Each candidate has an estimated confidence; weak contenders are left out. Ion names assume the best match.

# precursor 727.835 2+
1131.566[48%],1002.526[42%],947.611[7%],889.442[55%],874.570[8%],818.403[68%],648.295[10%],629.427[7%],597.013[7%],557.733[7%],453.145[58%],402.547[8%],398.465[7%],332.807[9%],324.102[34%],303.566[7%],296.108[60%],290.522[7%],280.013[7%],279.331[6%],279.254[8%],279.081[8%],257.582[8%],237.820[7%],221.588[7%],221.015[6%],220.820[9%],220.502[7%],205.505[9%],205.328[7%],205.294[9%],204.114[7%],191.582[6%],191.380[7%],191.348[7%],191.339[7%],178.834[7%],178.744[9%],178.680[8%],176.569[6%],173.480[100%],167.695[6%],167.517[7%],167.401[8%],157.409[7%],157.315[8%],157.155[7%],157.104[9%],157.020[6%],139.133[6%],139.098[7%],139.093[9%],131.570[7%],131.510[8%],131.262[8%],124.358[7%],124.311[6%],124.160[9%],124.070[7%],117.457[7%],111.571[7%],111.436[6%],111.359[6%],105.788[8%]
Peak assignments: {"a2": 296.11, "b2": 324.10, "b3": 453.15, "y5": 648.30, "y7": 818.40, "y8": 889.44, "y9": 1002.53, "y10": 1131.57}
Peptide matches:
* C(cam)YELAGLTQEDR - probable, 90%
Molecular formula: C60H95N17O23S; Share of listed intensity explained: 43%; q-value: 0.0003; Taxon: Nitratidesulfovibrio vulgaris; Precursor neutral mass: 1453.655 Da; Residues whose order the peaks leave open: C1-Y2, G6-L7, T8-R12

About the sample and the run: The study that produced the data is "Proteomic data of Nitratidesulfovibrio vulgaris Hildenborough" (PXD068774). The sample comes from Nitratidesulfovibrio vulgaris str. Hildenborough. Recorded for this sample: strain: Hildenborough DSM 644; material: whole cell pellet; treatment: no sulfamethoxazole; dose: 0 µM; medium: hydrogen, acetate, sulfate; time: day 31, late stationary phase; extract: tryptic digest of crude extract. The proteins had been digested by trypsin. Fragmentation: HCD; instrument: Orbitrap Fusion.